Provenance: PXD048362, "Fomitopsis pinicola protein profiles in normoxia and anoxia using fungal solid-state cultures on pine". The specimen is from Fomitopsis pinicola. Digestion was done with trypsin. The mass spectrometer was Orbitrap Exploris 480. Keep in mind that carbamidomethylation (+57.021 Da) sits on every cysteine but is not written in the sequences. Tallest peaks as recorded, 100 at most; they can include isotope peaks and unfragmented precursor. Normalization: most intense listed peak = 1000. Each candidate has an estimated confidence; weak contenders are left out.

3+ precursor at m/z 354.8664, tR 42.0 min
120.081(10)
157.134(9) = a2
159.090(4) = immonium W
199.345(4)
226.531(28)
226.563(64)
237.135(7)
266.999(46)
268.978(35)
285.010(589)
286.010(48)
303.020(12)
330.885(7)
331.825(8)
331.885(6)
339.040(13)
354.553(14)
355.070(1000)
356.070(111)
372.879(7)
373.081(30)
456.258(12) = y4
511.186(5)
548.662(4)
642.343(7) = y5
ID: ALVHWPPSR - probable
Molecular formula: C50H75N15O11; Calculated mass: 1061.5770 Da; From protein: GroES-like protein (FOMPIDRAFT_1025045, S8DWD0); Location: 272-280